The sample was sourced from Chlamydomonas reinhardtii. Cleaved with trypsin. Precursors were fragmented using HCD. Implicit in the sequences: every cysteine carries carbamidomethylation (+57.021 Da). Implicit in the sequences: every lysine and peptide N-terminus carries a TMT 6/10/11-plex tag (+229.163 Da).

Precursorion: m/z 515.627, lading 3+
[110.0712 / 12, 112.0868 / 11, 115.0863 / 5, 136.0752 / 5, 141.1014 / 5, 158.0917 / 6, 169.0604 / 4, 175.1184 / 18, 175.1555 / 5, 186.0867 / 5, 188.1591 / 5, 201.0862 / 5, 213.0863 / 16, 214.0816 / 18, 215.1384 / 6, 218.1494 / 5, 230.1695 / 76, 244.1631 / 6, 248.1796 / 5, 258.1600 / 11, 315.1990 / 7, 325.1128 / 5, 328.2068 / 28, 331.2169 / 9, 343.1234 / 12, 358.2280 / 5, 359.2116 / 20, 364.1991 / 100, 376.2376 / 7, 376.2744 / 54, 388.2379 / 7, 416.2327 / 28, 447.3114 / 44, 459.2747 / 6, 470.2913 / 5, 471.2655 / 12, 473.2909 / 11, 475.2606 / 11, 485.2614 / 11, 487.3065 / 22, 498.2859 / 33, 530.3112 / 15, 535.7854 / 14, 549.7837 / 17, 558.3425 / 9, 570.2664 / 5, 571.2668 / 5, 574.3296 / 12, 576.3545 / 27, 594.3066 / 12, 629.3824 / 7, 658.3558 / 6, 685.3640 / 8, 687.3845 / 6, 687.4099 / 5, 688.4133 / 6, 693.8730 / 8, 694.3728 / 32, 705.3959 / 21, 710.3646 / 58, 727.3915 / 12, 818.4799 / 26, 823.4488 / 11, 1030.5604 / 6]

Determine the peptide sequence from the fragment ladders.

The precursor appears at m/z 515.627 with charge 3+; its neutral mass is 1543.859 Da.

The y-ion series, read from the C-terminus, with a start of 19.018 (water plus a proton):
y1 376.2744: +357.2566 = K(+229.16)
y2 447.3114: +71.0370 = A
y3 576.3545: +129.0431 = E
y4 705.3959: +129.0414 = E
y5 818.4799: +113.0840 = L/I
y7 1030.5604: +212.0805 = perhaps D + P (order unknown)
Subtract the last y ion from the whole peptide (MH+): 514.31 = perhaps E + R, or V + W, after taking off the terminal +229.16 (order unknown)

The b-ion series, read from the N-terminus, with a start of 1.007 (one proton):
b1 359.2116: +358.2043 = E with the terminal +229.16
b(n) 727.3915: +368.1799 = a stretch that the mass alone does not identify

Joining the ladders at b 359.2116 and y 1030.5604: 156.10 = R

These singly charged ions give only part of the sequence: ER<212.0805>LEEAK. L is written for L/I.

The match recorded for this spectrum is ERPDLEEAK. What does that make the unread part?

212.0805 = PD (calculated 212.080)
Whole peptide: calculated 1543.861 Da, measured 1543.859.

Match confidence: high, 99%
Identified fragments:
376.2744  y(1)
447.3114  y(2)
576.3545  y(3)
705.3959  y(4)
818.4799  y(5)
1030.5604  y(7)
359.2116  b(1)
258.1600  b(2)(2+)
727.3915  b(4)
364.1991  b(4)(2+)
485.2614  b(6)(2+)
549.7837  b(7)(2+)
558.3425  y(3)-H2O
687.3845  y(4)-H2O
498.2859  b(2)-NH3
710.3646  b(4)-NH3
823.4488  b(5)-NH3
331.2169  a(1)
201.0862  internal EA
213.0863  internal PD
112.0868  Imm-R-NH3
230.1695  tag ion